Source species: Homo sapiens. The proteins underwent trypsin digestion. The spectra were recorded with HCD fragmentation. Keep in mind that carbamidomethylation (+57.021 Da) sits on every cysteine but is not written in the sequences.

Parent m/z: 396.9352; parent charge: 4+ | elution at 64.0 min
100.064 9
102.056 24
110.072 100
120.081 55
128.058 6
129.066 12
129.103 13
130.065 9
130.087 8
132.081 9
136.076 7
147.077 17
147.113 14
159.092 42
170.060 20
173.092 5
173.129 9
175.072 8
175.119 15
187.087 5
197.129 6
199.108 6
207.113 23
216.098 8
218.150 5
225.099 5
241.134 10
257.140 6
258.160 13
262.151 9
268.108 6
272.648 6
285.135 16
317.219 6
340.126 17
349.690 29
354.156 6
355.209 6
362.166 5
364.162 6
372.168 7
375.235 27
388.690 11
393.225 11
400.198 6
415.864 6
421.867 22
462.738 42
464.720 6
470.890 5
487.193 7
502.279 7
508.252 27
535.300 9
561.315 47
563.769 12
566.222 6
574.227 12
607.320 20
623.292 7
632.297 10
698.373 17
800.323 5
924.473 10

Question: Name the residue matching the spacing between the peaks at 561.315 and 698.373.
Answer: The gap is 137.058, which matches histidine (H), residue mass 137.059.

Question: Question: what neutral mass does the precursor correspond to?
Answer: Take the m/z, subtract 1.00728, multiply what remains by 4, and you get 1583.712 Da.

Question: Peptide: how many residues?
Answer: Number of residues: 13.

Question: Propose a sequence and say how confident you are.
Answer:
1. SSFHSDPQ[Deamidated]HWLSR, secure

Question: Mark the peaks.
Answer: 110.072: immonium H, 120.081: immonium F, 147.077: a2, 159.092: immonium W, 175.072: b2, 175.119: y1, 225.099: int(HS), 257.140: int(FH-CO), 262.151: y2, 272.648: y4-NH3++, 285.135: int(FH), 340.126: int(HSD), 349.690: y5++, 354.156: int(SFH-H2O), 364.162: int(PQ[Deamidated]H), 372.168: int(SFH), 375.235: y3, 421.867: y10+++, 462.738: y7++, 470.890: y11+++, 487.193: int(FHSD), 561.315: y4, 563.769: y9++, 623.292: y10-H2O++, 632.297: y10++, 698.373: y5, 924.473: y7

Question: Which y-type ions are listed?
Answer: y1, y2, y3, y4, y5, y7, y9, y10 and y11.

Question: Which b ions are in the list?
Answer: b2.

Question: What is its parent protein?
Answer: Specifically androgen-regulated gene protein (SARG, Q9BW04), residues 312 to 324.